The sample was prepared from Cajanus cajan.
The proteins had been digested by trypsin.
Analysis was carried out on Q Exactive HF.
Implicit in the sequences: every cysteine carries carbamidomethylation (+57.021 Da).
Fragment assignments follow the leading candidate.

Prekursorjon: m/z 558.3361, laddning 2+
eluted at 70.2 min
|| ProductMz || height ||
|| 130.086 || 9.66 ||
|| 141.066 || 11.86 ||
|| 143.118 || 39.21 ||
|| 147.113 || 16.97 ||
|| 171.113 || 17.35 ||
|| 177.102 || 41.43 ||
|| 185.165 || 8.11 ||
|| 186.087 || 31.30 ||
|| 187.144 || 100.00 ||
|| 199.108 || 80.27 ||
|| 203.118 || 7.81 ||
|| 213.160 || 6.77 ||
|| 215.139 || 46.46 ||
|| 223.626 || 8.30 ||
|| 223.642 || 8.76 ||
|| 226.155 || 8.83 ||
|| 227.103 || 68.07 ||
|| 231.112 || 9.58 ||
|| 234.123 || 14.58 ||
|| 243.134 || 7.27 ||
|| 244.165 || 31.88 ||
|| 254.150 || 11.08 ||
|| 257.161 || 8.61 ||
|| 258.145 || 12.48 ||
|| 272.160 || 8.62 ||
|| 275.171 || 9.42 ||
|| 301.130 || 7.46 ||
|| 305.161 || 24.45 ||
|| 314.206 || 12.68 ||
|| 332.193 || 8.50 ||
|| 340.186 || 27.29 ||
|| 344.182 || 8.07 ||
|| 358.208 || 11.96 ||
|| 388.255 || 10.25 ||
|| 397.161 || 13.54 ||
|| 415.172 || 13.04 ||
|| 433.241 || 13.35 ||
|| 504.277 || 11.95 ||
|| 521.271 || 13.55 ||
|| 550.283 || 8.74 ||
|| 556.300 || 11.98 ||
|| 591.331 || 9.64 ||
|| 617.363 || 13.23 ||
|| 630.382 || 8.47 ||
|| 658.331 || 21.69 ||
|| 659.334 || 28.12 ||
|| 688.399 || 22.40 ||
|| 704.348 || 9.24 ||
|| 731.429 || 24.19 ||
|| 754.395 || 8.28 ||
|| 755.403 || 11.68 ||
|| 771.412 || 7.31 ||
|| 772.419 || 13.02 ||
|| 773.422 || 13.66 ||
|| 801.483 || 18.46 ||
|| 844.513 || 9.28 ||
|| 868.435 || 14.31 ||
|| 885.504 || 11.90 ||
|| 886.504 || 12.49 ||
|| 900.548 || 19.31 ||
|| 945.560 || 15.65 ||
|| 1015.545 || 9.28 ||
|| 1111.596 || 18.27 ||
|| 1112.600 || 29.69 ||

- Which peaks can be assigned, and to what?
  147.113 is y1 +K | 275.171 is y2 +Q | 388.255 is y3 +I | 630.382 is y5 +LE | 731.429 is y6 +T | 844.513 is y7 +L | 945.560 is y8 +T | 171.113 is b2 +AV | 272.160 is b3 +T | 130.086 is y1-NH3 | 257.161 is y2-H2O | 258.145 is y2-NH3 | 254.150 is b3-H2O | 143.118 is a2 | 244.165 is a3

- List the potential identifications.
  AVTLTLEIQK
P(correct): 0.99
Further peaks fit a co-eluting peptide: AGGFPEPELIHYNPK, charge 3, m/z 556.95; its peaks: 186.087 is b3 | 358.208 is y3 | 521.271 is y4 | 658.331 is y5 | 771.412 is y6